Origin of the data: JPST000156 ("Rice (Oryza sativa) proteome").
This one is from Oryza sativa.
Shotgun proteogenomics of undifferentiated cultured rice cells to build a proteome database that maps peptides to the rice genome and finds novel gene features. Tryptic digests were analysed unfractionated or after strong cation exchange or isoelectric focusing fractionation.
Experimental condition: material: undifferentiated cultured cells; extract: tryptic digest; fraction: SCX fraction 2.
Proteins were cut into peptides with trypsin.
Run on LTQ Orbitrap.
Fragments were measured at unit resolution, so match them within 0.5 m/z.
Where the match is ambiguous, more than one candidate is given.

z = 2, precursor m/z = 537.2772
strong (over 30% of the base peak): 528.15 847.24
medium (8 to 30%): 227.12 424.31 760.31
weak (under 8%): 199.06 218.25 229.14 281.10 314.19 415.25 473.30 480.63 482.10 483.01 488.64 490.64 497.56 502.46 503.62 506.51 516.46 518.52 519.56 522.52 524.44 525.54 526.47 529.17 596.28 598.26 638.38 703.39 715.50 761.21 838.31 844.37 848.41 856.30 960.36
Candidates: {"IISPNTDDAK": "99%"}
Mods: none; Formula: C45H76N12O18; Theoretical neutral mass: 1072.5401 Da; Matched intensity: 77%; Bonds covered: 4 of 9; Source protein: 26S proteasome regulatory subunit 7A (RPT1A, P0DKJ9); Location: 94-103; Order not shown by the fragments: P4-D8, A9-K10
Fragment ions:
* 199.06 = a2
* 218.25 = y2
* 227.12 = b2
* 314.19 = b3
* 424.31 = y8 2+
* 480.63 = y9 2+
* 528.15 = parent-H2O 2+
* 598.26 = a6
* 760.31 = y7
* 761.21 = y7 13C
* 847.24 = y8
* 848.41 = y8 13C
* 856.30 = b8
* 960.36 = y9